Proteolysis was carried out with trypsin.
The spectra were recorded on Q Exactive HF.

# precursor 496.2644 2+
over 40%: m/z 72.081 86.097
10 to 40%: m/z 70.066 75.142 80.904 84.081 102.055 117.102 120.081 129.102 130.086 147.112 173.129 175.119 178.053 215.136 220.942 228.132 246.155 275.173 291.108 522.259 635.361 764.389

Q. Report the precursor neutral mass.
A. 990.514 Da, from (m/z − 1.00728) × 2.

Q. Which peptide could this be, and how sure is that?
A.
- VQEIFEAR	99%

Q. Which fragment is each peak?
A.
m/z 175.119: y1
m/z 246.155: y2
m/z 522.259: y4
m/z 635.361: y5
m/z 764.389: y6
m/z 228.132: b2
m/z 72.081: imm V
m/z 86.097: imm L/I
m/z 102.055: imm E
m/z 120.081: imm F